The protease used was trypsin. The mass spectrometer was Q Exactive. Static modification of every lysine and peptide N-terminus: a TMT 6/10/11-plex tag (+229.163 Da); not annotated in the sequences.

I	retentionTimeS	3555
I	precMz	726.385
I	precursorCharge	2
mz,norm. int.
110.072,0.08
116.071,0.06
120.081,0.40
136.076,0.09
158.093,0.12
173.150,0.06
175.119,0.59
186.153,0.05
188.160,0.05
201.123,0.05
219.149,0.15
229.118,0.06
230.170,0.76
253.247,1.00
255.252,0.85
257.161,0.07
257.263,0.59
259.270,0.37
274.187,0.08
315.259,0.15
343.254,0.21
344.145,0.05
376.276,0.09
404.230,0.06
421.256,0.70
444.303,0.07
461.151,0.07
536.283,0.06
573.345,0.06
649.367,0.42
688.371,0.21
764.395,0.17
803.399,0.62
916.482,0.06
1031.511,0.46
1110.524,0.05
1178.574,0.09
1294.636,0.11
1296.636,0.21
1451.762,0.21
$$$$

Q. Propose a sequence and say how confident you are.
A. LTEDDIDFVR (prob. 0.99)

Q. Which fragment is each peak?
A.
120.081 immonium F
158.093 y1-NH3
175.119 y1
201.123 DI-CO internal
229.118 DI internal
230.170 whole tag
257.161 y2-NH3
274.187 y2
315.259 a1
343.254 b1
344.145 DDI internal
404.230 y3-NH3
421.256 y3
444.303 b2
461.151 TEDD internal
536.283 y4
573.345 b3
649.367 y5
688.371 b4
764.395 y6
803.399 b5
916.482 b6
1031.511 b7
1178.574 b8
1451.762 parent

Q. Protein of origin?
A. Nicotinate phosphoribosyltransferase (KIW84_042641, A0A9D4XFS7, Pisum sativum), residues 84 to 93.